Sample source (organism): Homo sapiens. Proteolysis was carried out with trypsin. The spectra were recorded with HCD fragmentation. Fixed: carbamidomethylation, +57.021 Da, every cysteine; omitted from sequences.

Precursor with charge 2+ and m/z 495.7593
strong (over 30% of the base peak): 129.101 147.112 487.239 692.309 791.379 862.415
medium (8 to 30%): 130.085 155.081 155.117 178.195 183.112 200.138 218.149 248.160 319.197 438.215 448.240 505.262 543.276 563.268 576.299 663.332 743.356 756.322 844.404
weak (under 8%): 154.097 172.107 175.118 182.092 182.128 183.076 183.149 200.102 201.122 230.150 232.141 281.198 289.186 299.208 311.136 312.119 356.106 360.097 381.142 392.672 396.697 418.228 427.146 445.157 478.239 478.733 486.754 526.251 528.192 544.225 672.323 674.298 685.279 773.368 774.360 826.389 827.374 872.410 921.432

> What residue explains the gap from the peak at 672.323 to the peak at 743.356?
For a gap of 71.033, the match is alanine (A), with residue mass 71.037.

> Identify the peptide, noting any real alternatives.
KAVEDEATK
Reliability: very strong
Competing matches: none close

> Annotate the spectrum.
y1: 147.112
y2: 248.160
y3: 319.197
y4: 448.240
y5: 563.268
y6: 692.309
y7: 791.379
y8: 862.415
b2: 200.138
b3: 299.208
b5: 543.276
b6: 672.323
b7: 743.356
b8: 844.404
y1-H2O: 129.101
y1-NH3: 130.085
y2-H2O: 230.150
y6-H2O: 674.298
y7-H2O: 773.368
b2-H2O: 182.128
b2-NH3: 183.112
b3-H2O: 281.198
b5-NH3: 526.251
b8-H2O: 826.389
b8-NH3: 827.374
prec-H2O++: 486.754
internal-EDEA: 445.157

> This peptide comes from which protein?
Talin-1 (TLN1, Q9Y490), residues 2133 to 2141.